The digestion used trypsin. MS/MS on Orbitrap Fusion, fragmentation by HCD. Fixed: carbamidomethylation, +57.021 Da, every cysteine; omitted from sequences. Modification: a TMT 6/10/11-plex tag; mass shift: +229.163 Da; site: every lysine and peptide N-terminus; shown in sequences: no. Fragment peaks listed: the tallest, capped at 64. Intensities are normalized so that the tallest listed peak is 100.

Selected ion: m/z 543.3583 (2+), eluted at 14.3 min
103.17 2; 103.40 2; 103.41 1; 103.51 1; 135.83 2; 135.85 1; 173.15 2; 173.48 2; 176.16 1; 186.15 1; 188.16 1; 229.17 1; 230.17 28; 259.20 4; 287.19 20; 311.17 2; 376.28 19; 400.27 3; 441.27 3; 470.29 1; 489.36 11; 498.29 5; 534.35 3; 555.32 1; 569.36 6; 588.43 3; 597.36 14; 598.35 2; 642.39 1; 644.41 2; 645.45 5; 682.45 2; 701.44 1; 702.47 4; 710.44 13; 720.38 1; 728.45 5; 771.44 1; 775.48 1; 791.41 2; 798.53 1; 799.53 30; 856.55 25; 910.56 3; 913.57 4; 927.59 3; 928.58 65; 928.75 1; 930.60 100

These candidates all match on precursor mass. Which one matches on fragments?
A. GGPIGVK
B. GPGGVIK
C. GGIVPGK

B, that is, GPGGVIK. Matched fragment ions of the b and y series: 7 for A, 12 for B and 5 for C.

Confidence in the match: 99%
Ions assigned: {"cleaved tag": 230.17, "a(1)": 259.20, "b(1)": 287.19, "int PGGV": 311.17, "y(1)": 376.28, "y(6)++": 400.27, "b(3)": 441.27, "a(4)": 470.29, "y(2)": 489.36, "b(4)": 498.29, "precursor-H2O++": 534.35, "a(5)": 569.36, "y(3)": 588.43, "b(5)": 597.36, "y(4)": 645.45, "a(6)": 682.45, "y(5)": 702.47, "b(6)": 710.44, "y(6)": 799.53}